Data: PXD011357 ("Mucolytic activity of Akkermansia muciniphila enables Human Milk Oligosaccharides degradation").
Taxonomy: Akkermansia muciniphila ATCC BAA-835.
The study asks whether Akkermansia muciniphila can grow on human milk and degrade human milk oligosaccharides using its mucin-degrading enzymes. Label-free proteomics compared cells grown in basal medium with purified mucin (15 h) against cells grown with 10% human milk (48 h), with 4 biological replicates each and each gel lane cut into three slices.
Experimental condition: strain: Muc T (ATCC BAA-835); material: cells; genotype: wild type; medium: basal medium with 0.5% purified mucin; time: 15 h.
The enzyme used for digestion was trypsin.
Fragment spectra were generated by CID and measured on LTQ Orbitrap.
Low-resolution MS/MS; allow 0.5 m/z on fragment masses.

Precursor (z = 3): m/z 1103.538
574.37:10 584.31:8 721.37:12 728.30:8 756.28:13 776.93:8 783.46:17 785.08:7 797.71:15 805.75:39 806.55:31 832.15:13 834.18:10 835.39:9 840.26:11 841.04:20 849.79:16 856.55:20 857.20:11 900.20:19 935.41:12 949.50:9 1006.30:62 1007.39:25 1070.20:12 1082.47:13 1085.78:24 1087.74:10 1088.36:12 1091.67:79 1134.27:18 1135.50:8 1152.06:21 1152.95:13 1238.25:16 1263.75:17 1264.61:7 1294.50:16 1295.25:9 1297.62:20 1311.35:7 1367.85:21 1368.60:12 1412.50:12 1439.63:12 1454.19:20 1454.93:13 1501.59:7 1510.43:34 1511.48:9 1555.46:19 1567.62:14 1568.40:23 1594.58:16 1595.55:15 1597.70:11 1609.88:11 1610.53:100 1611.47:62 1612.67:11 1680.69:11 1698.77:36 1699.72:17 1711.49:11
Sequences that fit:
1. AKPIMLEPIMSVEASTPTDYQGDIM[Oxidation]GDLNR (99%)
Intensity explained: 62% | Cleavages seen: 15 of 29 | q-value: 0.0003 | From protein: Elongation factor G (fusA, B2UMU2) | Location: 619-648 | Stretches of unproven order: A1-K2, P3-E7, P8-E13, P17-T18, G22-D23, G26-D27, L28-N29
Explained peaks:
ion	m/z
y(5)	574.37
y(6)	721.37
y(7)	834.18
y(9)	1006.30
y(10)	1134.27
y(11)	1297.62
y(12)	1412.50
y(14)	1610.53
y(14)++	805.75
y(15)	1711.49
y(15)++	856.55
y(16)++	900.20
y(17)++	935.41
y(23)++	1263.75
y(28)++	1555.46
b(7)	783.46
b(13)	1439.63
b(15)	1597.70
b(16)	1698.77
b(16)++	849.79
b(20)++	1088.36
b(21)++	1152.06
b(23)++	1238.25
b(24)++	1294.50
b(27)++	1454.19
b(29)++	1567.62
b(16)-H2O	1680.69
b(16)-H2O++	841.04
b(28)-H2O++	1501.59
b(28)++ or b(14)	1510.43
y(9) 13C	1007.39
y(14) 13C	1611.47
b(16) 13C	1699.72